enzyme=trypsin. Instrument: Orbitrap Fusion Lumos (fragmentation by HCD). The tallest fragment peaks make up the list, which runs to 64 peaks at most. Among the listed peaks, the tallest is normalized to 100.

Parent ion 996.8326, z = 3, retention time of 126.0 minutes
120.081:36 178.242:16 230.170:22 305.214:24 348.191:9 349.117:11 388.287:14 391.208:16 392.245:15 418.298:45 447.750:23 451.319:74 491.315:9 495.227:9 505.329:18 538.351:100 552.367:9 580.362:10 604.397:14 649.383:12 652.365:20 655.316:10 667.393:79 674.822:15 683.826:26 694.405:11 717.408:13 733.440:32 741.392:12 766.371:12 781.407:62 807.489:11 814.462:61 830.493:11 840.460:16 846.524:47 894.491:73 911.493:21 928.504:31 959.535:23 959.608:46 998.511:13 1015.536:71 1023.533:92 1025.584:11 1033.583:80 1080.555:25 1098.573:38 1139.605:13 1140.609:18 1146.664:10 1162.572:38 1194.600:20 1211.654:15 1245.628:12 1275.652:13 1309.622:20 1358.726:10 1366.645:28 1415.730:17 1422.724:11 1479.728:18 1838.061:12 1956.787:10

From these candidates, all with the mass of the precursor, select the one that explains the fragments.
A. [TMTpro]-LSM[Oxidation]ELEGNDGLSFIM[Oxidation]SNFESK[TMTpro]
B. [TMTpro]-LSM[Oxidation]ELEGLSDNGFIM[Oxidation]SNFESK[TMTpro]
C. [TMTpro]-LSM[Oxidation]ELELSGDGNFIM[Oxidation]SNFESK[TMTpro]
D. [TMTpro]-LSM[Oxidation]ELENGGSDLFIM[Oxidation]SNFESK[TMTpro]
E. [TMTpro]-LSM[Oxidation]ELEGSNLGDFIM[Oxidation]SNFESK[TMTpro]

[TMTpro]-LSM[Oxidation]ELEGNDGLSFIM[Oxidation]SNFESK[TMTpro], choice A.

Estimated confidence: 0.99
Peak assignments:
538.351  y2
1023.533  b6
667.393  y3
451.319  y1
894.491  b5
1015.536  y6
781.407  b4
814.462  y4
418.298  b1
1098.573  y7-CH4SO
1162.572  y7
120.081  F immonium
928.504  y5
1366.645  b10
1080.555  b7
305.214  cleaved tag
959.535  b6-CH4SO
1309.622  b9
652.365  b3
1194.600  b8
1479.728  b11
505.329  b2
1415.730  b11-CH4SO
1211.654  y8-CH4SO
717.408  b4-CH4SO
1275.652  y8
998.511  y6-NH3
649.383  y3-H2O
1245.628  b9-CH4SO
1422.724  y9
349.117  M[Oxidation]SN internal
830.493  b5-CH4SO
1358.726  y9-CH4SO
348.191  LSF internal
495.227  SFIM[Oxidation] internal